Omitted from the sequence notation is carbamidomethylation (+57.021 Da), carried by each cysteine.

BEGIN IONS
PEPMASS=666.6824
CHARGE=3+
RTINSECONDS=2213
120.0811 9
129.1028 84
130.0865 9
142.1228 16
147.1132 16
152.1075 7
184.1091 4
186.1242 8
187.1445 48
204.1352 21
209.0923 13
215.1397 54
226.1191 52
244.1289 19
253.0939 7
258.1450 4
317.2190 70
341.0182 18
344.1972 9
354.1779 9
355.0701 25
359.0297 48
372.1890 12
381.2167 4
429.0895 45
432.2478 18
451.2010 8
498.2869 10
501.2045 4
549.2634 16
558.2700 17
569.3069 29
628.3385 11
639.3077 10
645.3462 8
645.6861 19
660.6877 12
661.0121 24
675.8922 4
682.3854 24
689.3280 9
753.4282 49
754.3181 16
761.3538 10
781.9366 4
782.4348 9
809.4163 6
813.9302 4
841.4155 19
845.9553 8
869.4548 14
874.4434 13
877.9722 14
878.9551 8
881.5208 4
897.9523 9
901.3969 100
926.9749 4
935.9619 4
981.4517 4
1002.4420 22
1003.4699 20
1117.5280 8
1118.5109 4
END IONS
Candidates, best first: {"DKQM[+15.9949]ELLENKAIHDLGK": "99%"}
Molecular formula: C85H144N24O29S; From protein: Protein HTATIP2 (HTATIP2, Q9BUP3); Protein's organism: Homo sapiens; Precursor neutral mass: 1997.025 Da; Order taken from the database: M4-E5
Peaks accounted for: {"y1-18": 129.1028, "y1-17": 130.0865, "y1": 147.1132, "y2-18": 186.1242, "y2": 204.1352, "b2-18": 226.1191, "b2": 244.1289, "int. HD": 253.0939, "y3": 317.2190, "a3": 344.1972, "b3-18": 354.1779, "b3": 372.1890, "y4": 432.2478, "y9^2": 498.2869, "y5": 569.3069, "y16^3": 628.3385, "p-18^3": 660.6877, "p-17^3": 661.0121, "y12^2": 675.8922, "y6": 682.3854, "y7": 753.4282, "b6": 761.3538, "y14-64^2": 781.9366, "y14^2": 813.9302, "b14^2": 841.4155, "y15-17^2": 869.4548, "b7": 874.4434, "y15^2": 877.9722, "y8": 881.5208, "b15^2": 897.9523, "b8": 1003.4699, "b9": 1117.5280}

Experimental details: The biological material was derived from Homo sapiens. Digestion was done with trypsin. Fragmentation used: HCD.